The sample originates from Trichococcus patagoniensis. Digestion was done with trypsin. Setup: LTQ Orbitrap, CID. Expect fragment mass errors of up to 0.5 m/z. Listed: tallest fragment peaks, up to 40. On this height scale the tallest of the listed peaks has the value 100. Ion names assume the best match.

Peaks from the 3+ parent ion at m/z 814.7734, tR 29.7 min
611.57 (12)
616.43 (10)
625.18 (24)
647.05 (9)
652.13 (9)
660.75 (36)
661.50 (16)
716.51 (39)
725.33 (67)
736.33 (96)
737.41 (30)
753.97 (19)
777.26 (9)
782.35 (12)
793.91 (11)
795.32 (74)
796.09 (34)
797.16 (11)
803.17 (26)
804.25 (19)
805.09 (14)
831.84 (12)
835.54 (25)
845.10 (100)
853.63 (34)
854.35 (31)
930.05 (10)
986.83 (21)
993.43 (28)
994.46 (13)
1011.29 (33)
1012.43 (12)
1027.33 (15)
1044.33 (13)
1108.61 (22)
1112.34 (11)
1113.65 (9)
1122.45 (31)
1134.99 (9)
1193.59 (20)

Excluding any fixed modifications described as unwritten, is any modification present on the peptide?
No modification to report.

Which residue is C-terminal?
Arginine, R.

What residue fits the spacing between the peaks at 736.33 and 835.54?
A residue mass of 99.07, that of valine (V), matches the observed gap of 99.21.

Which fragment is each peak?
mz,ion
616.43,b12-H2O++
625.18,b12++
660.75,b13++
716.51,y13++
725.33,b14++
736.33,y6
737.41,y6 13C
753.97,b15++
777.26,y22+++
795.32,b16-H2O++
835.54,y7
853.63,b17++
930.05,y17++
993.43,y9
994.46,y9 13C
1011.29,b10
1012.43,b10 13C
1027.33,b20++
1122.45,y10
1134.99,b22++
1193.59,y11

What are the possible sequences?
* LNGADIARAETHAEGTVPLHTLR	99%

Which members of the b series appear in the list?
b10, b12, b13, b14, b15, b17, b20 and b22.

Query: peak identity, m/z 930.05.
mz=930.05; ion=y17++; description=the last 17 residues (ARAETHAEGTVPLHTLR), charge 2+

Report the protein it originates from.
Small ribosomal subunit protein uS3 (rpsC, A0A2T5IP89), residues 156 to 178.